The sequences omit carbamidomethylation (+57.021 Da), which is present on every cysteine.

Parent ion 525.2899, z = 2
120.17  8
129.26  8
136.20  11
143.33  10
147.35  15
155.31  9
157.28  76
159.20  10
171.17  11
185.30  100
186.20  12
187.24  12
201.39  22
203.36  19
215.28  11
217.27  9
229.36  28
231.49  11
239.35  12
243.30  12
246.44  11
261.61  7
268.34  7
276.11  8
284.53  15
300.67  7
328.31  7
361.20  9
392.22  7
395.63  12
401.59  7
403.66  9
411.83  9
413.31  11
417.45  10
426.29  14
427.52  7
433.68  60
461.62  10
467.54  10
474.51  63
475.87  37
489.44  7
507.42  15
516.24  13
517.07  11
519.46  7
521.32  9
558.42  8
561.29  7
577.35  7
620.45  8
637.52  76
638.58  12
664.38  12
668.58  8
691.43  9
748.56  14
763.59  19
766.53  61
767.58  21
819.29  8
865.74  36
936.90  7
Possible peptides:
- LAVEYPMVK (0.99)
Formula: C49H80N10O13S
Monoisotopic mass: 1048.5627 Da
Bonds covered: 6 of 8
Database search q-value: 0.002
Protein's organism: Mus musculus
Neutral mass: 1048.565 Da
Cleavage: one end was not made by the enzyme
Order not fixed by the main ion series: L1-A2, P6-M7
What each peak is:
129.26  y1-H2O
136.20  Imm-Y
147.35  y1
157.28  a2
185.30  b2
229.36  y2-NH3
246.44  y2
284.53  b3
413.31  b4
433.68  y7 2+
474.51  y4
558.42  b5-H2O
637.52  y5
638.58  y5 M+1
748.56  y6-H2O
766.53  y6
767.58  y6 M+1
865.74  y7

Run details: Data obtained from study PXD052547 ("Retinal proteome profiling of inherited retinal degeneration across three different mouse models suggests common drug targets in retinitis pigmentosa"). Taxonomy: Mus musculus. Retinas lysed in 8 M urea buffer with sonication, FASP digestion (DTT/iodoacetamide, trypsin), C18 desalting; label-free LC-MS/MS on Orbitrap Fusion Lumos in data-dependent acquisition mode, MaxQuant/MaxLFQ quantification. Conditions of this sample: material: retina; genotype: RhoP23H/WT heterozygous; health: retinitis pigmentosa model (autosomal dominant). Digest: trypsin. The fragmentation method was HCD, and the measurements were made on Orbitrap Fusion Lumos. Low-resolution MS/MS; allow 0.5 m/z on fragment masses.